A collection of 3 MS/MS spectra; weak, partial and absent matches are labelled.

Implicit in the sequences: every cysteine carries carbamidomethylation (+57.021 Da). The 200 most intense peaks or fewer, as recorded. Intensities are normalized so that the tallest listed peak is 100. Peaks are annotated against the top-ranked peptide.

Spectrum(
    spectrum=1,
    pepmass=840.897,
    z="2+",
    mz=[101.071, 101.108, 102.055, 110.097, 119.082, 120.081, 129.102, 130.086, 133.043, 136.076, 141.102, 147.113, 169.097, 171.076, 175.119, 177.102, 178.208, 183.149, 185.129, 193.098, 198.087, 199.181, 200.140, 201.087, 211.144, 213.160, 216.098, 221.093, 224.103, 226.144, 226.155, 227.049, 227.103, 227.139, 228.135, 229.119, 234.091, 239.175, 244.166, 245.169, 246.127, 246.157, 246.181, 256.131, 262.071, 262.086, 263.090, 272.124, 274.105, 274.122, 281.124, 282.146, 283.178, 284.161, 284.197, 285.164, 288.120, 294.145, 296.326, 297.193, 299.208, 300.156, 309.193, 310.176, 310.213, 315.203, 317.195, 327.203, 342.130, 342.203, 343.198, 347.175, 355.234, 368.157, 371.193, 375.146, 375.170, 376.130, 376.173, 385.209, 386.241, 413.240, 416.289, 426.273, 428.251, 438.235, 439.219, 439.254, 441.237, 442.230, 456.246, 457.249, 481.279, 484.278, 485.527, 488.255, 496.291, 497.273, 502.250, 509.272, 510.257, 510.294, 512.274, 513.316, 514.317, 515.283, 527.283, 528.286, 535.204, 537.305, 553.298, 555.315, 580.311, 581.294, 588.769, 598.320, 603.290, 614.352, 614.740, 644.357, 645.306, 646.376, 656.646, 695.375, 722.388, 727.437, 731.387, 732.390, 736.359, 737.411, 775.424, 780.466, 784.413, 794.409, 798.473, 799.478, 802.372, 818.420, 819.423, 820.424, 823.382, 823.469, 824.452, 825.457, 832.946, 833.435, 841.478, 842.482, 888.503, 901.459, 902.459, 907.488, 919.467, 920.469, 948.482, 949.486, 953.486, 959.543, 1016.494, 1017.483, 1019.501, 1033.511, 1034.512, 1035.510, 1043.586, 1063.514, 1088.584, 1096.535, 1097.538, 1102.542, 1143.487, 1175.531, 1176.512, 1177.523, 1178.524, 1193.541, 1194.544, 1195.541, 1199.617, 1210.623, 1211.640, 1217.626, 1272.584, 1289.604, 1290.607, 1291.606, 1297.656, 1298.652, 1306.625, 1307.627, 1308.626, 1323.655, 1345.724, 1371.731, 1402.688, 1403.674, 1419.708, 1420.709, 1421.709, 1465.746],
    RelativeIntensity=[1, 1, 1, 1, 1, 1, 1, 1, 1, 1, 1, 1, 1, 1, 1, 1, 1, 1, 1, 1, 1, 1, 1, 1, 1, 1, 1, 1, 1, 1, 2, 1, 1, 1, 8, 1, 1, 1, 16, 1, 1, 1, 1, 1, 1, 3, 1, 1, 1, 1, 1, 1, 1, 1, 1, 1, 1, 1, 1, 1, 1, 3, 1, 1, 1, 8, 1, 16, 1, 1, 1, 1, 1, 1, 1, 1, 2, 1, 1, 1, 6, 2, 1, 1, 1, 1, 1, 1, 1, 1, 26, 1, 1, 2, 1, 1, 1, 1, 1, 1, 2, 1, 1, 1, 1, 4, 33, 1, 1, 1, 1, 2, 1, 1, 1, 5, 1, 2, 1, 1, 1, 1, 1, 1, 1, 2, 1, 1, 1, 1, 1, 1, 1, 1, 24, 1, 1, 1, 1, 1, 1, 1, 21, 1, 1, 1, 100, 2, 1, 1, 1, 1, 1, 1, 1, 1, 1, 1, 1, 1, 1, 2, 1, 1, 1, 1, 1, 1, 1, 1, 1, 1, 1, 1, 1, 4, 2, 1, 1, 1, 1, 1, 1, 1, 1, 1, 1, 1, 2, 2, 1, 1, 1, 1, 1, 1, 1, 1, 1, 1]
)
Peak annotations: no ion series assigned
Top hit: unassigned

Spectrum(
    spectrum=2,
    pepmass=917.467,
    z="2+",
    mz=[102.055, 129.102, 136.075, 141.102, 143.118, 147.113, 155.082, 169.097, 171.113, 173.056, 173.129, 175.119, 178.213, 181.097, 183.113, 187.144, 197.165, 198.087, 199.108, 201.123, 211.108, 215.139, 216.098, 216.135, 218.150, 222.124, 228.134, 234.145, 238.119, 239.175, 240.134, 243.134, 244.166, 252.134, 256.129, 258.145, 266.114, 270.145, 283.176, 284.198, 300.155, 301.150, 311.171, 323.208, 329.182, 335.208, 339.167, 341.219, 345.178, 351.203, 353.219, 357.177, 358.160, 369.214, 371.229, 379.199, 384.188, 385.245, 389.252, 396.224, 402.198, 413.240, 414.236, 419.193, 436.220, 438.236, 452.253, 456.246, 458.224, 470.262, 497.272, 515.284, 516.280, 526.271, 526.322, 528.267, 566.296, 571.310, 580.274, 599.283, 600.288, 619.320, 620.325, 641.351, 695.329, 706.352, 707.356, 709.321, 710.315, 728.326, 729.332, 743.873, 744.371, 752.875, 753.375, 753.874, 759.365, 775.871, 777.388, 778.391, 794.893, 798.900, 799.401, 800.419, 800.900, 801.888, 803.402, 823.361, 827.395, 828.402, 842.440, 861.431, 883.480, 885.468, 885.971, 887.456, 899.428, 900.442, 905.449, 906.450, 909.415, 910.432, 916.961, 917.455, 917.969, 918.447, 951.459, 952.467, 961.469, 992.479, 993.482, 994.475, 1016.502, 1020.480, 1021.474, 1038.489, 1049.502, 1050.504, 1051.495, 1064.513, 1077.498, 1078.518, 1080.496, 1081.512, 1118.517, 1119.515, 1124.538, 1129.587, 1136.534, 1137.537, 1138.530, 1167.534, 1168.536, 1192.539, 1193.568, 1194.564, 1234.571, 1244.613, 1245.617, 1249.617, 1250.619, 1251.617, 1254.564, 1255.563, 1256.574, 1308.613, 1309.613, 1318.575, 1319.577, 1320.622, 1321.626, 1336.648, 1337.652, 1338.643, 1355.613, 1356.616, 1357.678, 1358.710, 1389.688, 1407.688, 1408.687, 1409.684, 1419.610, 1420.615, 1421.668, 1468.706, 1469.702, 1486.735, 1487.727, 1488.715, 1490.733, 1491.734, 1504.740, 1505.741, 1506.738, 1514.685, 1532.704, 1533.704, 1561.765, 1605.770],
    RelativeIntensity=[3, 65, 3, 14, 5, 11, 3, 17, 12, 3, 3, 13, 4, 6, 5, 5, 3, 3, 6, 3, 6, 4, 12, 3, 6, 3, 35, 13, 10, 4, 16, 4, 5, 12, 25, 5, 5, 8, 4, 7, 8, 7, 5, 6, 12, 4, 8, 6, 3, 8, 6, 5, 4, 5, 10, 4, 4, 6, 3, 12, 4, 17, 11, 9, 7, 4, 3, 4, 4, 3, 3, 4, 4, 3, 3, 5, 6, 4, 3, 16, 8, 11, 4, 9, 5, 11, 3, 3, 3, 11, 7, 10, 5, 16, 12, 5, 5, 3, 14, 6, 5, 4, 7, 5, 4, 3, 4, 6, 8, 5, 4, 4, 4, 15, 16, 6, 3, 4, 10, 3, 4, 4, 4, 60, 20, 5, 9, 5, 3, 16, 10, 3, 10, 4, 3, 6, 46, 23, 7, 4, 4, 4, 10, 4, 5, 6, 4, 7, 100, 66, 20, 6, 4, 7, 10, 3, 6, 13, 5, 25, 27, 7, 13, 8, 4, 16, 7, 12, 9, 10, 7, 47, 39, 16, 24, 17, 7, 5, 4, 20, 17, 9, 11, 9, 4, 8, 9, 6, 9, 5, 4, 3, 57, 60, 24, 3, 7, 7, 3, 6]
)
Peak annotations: no ion series assigned
Top hit: unknown

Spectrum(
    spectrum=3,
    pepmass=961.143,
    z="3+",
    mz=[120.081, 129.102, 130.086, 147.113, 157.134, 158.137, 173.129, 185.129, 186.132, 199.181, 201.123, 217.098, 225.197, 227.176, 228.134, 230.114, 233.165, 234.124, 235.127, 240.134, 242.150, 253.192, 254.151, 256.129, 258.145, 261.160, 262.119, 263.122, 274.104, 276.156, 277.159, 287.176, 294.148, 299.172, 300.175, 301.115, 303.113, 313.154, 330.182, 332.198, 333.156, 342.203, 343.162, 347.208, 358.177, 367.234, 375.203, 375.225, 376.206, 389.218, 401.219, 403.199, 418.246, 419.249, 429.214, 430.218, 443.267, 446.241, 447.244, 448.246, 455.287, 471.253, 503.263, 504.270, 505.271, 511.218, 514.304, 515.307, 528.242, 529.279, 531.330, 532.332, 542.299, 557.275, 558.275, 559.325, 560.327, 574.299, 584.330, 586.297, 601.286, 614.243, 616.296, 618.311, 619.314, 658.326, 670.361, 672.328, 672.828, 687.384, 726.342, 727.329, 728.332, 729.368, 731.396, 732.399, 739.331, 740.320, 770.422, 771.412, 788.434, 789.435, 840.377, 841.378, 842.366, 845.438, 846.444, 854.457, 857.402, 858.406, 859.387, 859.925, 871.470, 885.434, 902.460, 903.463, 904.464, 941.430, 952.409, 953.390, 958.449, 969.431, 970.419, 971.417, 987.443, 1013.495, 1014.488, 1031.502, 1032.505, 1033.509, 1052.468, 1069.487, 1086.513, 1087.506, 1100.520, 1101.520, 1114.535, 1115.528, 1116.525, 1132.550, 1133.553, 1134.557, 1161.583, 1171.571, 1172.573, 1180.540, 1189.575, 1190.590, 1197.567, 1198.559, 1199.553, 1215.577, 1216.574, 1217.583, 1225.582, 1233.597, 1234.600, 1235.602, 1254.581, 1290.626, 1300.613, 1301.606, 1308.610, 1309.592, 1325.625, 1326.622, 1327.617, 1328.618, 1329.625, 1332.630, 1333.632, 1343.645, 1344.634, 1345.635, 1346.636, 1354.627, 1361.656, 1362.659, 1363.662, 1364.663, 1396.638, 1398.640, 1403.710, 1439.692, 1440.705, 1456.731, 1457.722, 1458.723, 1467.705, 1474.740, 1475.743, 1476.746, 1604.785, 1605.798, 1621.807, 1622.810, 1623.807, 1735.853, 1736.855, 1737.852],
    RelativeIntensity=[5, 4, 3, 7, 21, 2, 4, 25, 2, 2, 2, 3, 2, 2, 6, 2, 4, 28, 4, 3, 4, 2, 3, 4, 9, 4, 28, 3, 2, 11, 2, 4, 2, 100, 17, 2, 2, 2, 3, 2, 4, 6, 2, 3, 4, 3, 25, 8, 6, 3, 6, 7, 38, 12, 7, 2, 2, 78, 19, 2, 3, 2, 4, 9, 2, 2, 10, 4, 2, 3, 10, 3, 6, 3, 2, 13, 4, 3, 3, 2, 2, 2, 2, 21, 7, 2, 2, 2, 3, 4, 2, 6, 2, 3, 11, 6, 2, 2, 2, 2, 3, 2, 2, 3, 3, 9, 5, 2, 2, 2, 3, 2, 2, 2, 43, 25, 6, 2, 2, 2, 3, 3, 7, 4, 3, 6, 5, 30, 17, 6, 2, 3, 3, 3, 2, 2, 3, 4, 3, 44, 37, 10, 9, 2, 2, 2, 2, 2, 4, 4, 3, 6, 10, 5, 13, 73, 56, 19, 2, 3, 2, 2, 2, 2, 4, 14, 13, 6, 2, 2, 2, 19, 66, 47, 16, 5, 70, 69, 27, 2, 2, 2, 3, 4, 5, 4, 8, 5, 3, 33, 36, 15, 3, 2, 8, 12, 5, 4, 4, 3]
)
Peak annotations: no ion series assigned
Top hit: unassigned

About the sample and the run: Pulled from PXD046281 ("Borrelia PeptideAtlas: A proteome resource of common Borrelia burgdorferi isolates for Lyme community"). Derived from Borreliella burgdorferi.